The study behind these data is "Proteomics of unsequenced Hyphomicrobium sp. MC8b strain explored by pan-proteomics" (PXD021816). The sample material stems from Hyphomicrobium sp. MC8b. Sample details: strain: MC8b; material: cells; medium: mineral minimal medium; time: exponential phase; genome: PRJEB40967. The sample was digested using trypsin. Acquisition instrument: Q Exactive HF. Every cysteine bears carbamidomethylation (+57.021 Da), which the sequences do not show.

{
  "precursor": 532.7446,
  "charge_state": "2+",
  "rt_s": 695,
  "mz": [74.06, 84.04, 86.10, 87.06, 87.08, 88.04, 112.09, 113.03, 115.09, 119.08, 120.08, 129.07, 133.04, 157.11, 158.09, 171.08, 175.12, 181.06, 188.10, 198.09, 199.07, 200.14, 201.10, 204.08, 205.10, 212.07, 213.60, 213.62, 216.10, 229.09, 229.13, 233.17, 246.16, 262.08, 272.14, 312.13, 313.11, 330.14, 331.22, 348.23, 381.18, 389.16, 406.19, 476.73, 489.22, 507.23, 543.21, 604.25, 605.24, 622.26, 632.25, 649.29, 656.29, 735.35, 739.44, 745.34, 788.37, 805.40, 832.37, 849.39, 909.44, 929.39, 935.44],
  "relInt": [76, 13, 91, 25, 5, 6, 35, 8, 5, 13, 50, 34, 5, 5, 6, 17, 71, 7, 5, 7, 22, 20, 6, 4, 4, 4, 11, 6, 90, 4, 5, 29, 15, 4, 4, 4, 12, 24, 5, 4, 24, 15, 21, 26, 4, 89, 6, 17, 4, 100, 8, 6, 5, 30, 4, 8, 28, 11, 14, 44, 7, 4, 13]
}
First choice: TNNIDTCAR, confident, 99%
Mods: only the fixed ones | Theoretical neutral mass: 1063.4717 Da | Mass error: +2.8 ppm | Explained intensity: 68% | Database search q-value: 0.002 | Source protein: Formate dehydrogenase alpha subunit (SAMN04488557_0828, A0A1I7MZ81) | Position in protein: 384-392 | Peptide ends: one end was not made by the enzyme | Order not shown by the fragments: T1-N2
Matched peaks: 622.26 [y5], 86.10 [Imm-L/I], 216.10 [b2], 507.23 [y4], 74.06 [a1], 175.12 [y1], 849.39 [y7], 112.09 [Imm-R-NH3], 735.35 [y6], 87.06 [Imm-N], 330.14 [b3], 199.07 [b2-NH3], 406.19 [y3], 604.25 [y5-H2O], 246.16 [y2], 389.16 [y3-NH3], 832.37 [y7-NH3], 313.11 [b3-NH3], 198.09 [b2-H2O], 158.09 [y1-NH3], 88.04 [Imm-D], 201.10 [internal NN-CO], 133.04 [Imm-C(cam)], 157.11 [y1-H2O], 229.13 [y2-NH3], 188.10 [a2], 312.13 [b3-H2O], 262.08 [internal TC], 229.09 [internal NN], 489.22 [y4-H2O]